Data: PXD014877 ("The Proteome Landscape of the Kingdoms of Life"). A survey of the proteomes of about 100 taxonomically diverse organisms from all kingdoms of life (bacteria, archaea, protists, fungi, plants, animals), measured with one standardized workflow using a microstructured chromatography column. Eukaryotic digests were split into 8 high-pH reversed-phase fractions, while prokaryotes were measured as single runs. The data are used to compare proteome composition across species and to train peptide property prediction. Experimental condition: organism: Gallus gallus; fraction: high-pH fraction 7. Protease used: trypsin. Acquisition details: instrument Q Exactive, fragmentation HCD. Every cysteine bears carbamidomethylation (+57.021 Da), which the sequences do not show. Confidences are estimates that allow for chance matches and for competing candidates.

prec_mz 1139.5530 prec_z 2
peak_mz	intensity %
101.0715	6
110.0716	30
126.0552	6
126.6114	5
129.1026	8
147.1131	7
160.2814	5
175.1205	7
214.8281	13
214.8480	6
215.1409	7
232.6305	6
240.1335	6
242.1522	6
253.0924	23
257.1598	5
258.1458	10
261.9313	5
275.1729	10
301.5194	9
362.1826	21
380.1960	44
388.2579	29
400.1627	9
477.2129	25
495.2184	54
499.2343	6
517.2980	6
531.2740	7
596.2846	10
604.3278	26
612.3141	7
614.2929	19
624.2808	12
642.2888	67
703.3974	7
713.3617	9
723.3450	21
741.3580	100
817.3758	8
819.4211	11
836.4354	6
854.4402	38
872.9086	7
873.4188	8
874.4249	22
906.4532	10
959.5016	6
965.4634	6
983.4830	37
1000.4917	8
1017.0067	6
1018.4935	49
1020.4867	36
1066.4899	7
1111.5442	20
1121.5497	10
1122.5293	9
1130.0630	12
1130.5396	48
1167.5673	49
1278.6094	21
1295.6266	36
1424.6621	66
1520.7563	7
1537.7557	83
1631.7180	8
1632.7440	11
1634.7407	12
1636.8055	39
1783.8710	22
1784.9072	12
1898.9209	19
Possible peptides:
  EIHDFVLEQFNSSQSELQK - confident, 99%
Elemental formula: C100H152N26O35
Precursor mass error: +0.0 ppm
Matched intensity: 83%
Bonds covered: 16 of 18
Species: Gallus gallus
Order not fixed by the main ion series: E1-I2, S13-Q14
Assignments: y1 (147.1131); y2 (275.1729); y3 (388.2579); y4 (517.2980); y5 (604.3278); y7 (819.4211); y8 (906.4532); y9 (1020.4867); y10 (1167.5673); y11 (1295.6266); y12 (1424.6621); y13 (1537.7557); y14 (1636.8055); y15 (1783.8710); y16 (1898.9209); y17^2 (1018.4935); b3 (380.1960); b4 (495.2184); b5 (642.2888); b6 (741.3580); b7 (854.4402); b8 (983.4830); b9 (1111.5442); b18^2 (1066.4899); y1-H2O (129.1026); y2-H2O (257.1598); y2-NH3 (258.1458); y11-NH3 (1278.6094); b3-H2O (362.1826); b4-H2O (477.2129); b5-H2O (624.2808); b6-H2O (723.3450); b7-H2O (836.4354); b8-H2O (965.4634); b15-NH3^2 (872.9086); a2 (215.1409); a5 (614.2929); a6 (713.3617); prec-H2O^2 (1130.5396); int(LQ) (242.1522); int(HD) (253.0924); int(HDF) (400.1627); int(HDFV) (499.2343); imm. Q (101.0715); imm. H (110.0716)